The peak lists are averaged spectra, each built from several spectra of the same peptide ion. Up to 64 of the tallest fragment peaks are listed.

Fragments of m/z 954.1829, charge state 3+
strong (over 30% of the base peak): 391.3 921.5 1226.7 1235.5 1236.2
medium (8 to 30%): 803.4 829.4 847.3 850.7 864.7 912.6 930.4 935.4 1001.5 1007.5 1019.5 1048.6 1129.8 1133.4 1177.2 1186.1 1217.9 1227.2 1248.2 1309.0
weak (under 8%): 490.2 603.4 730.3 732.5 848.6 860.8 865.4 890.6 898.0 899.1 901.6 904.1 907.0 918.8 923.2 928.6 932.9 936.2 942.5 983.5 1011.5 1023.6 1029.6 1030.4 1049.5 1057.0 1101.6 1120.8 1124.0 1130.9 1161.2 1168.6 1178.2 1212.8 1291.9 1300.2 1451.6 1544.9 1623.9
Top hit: TVLASEFVTANDPIQILGTSAEIVFPK, probability 0.99
Calculated mass: 2859.5270 Da | Cleavages seen: 14 of 26 | Protein: AdoMet-dependent rRNA methyltransferase spb1 (spb1, O42832) | Residues: 255-281 | Stretches of unproven order: T1-F7, T9-A10, D12-I16, P26-K27
Explained peaks: 391.3 y3; 490.2 y4; 603.4 y5; 732.5 y6; 803.4 y7; 829.4 b8-H2O; 847.3 b8; 850.7 b16²⁺; 864.7 y16²⁺; 890.6 y8; 898.0 b17-H2O²⁺; 907.0 b17²⁺; 912.6 y17-H2O²⁺; 921.5 y17²⁺; 930.4 b9-H2O; 935.4 b18²⁺; 1001.5 b10-H2O; 1007.5 y19²⁺; 1019.5 b10; 1029.6 b20²⁺; 1048.6 y10; 1049.5 y10 M+1; 1057.0 y20²⁺; 1129.8 b22²⁺; 1133.4 b11; 1177.2 b23-H2O²⁺; 1186.1 b23²⁺ or y22-H2O²⁺; 1226.7 b24-H2O²⁺; 1235.5 b24²⁺; 1300.2 b25-H2O²⁺; 1309.0 b25²⁺

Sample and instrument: Taxonomy: Schizosaccharomyces pombe. The fragmentation method was CID. Fragments were measured at unit resolution, so match them within 0.5 m/z.